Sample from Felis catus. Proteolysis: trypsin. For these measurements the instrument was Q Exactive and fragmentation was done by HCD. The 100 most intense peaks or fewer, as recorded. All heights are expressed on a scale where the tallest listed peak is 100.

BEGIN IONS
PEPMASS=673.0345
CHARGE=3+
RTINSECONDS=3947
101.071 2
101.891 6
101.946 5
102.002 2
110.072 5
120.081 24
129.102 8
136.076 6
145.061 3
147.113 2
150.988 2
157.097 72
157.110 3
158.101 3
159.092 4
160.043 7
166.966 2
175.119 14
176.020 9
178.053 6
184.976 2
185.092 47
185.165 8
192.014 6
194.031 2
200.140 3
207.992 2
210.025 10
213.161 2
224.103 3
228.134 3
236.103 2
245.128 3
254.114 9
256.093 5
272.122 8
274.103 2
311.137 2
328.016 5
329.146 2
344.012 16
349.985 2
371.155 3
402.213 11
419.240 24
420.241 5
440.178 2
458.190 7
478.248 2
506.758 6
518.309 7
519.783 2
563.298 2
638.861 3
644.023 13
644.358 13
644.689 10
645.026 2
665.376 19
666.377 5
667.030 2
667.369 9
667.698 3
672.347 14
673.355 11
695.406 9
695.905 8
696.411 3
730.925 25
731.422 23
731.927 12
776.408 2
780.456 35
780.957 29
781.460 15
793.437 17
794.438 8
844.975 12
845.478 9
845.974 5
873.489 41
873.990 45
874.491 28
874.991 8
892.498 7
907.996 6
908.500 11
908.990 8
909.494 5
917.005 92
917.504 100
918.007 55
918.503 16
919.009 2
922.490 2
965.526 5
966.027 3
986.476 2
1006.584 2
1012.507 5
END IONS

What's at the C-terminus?
R (arginine).

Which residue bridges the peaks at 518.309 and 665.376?
It works out to 147.067, which fits phenylalanine (F) (residue mass 147.068).

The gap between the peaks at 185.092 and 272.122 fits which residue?
Observed 87.030, residue mass 87.032, matched to serine (S).

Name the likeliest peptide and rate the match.
SPSGEVAIRDIVQFVPFR [high]

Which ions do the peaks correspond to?
101.071	Q immonium
120.081	F immonium
145.061	SG internal
157.097	a2+
157.110	y1-H2O+
158.101	a2+ 13C
175.119	y1+
185.092	b2+
185.165	IV-CO internal
200.140	VQ-CO internal
213.161	IV internal
228.134	VQ internal
245.128	PF internal
254.114	b3-H2O+
256.093	SGE-H2O internal
272.122	b3+
274.103	SGE internal
311.137	b4-H2O+
329.146	b4+
371.155	PSGE internal
402.213	y3-NH3+
419.240	y3+
420.241	y3+ 13C
440.178	b5-H2O+
458.190	b5+
506.758	b10++
518.309	y4+
563.298	b11++
638.861	y10++
644.023	y17+++
644.358	y17+++ 13C
644.689	y17+++ 13C2
645.026	y17+++ 13C3
665.376	y5+
666.377	y5+ 13C
667.030	precursor-H2O+++
695.406	y11++
695.905	y11++ 13C
696.411	y11++ 13C2
730.925	y12++
731.422	y12++ 13C
731.927	y12++ 13C2
776.408	y6-NH3+
780.456	y13++
780.957	y13++ 13C
781.460	y13++ 13C2
793.437	y6+
794.438	y6+ 13C
844.975	y14++
845.478	y14++ 13C
845.974	y14++ 13C2
873.489	y15++
873.990	y15++ 13C
874.491	y15++ 13C2
874.991	y15++ 13C3
892.498	y7+
907.996	y16-H2O++
908.500	y16-NH3++
917.005	y16++
917.504	y16++ 13C
918.007	y16++ 13C2
918.503	y16++ 13C3
965.526	y17++
966.027	y17++ 13C
1012.507	b10+